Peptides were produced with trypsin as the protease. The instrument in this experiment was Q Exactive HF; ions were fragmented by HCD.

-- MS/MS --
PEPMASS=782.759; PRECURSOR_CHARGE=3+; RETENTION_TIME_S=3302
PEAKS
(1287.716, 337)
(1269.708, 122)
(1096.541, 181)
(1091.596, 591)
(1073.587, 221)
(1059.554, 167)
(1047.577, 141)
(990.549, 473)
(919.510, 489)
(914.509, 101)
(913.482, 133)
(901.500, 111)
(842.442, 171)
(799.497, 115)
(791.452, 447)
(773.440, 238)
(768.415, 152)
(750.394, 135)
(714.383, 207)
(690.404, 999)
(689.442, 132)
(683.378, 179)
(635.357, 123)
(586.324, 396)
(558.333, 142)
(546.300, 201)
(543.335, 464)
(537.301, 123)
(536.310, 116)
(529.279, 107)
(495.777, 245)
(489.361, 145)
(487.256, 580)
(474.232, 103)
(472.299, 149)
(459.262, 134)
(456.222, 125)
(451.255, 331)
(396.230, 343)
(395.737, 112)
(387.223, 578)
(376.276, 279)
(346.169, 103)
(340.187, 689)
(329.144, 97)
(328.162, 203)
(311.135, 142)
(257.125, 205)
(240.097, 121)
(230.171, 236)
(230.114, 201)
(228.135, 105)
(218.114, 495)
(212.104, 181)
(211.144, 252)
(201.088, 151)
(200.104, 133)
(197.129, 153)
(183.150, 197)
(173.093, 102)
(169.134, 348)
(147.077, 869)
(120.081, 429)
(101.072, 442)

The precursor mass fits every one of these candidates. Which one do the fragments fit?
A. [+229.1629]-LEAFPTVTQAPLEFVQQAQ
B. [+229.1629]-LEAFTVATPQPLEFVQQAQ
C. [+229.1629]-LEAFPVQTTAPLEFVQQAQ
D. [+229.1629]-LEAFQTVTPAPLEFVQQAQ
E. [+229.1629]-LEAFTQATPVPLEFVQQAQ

E, [+229.1629]-LEAFTQATPVPLEFVQQAQ.

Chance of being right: 99%
Ion assignments:
| m/z | ion |
|---|---|
| 101.07 | imm(Q) |
| 120.08 | imm(F) |
| 147.08 | y1 |
| 169.13 | internal-PV-CO |
| 173.09 | internal-AT |
| 183.15 | internal-PL-CO |
| 197.13 | internal-PV |
| 200.10 | y2-H2O |
| 201.09 | y2-NH3 |
| 211.14 | internal-PL |
| 212.10 | internal-TQ-H2O |
| 218.11 | y2 |
| 228.14 | internal-VQ |
| 230.11 | internal-TQ |
| 230.17 | whole tag |
| 257.13 | internal-QQ |
| 328.16 | y3-H2O |
| 329.14 | y3-NH3 |
| 340.19 | internal-PLE |
| 346.17 | y3 |
| 456.22 | y4-H2O |
| 472.30 | b2 |
| 474.23 | y4 |
| 487.26 | internal-PLEF |
| 536.31 | internal-PVPLE |
| 543.34 | b3 |
| 586.32 | internal-PLEFV |
| 683.38 | internal-PVPLEF |
| 690.40 | b4 |
| 714.38 | internal-PLEFVQ |
| 773.44 | b5-H2O |
| 791.45 | b5 |
| 901.50 | b6-H2O |
| 919.51 | b6 |
| 990.55 | b7 |
| 1059.55 | y9 |
| 1073.59 | b8-H2O |
| 1091.60 | b8 |
| 1269.71 | b10-H2O |
| 1287.72 | b10 |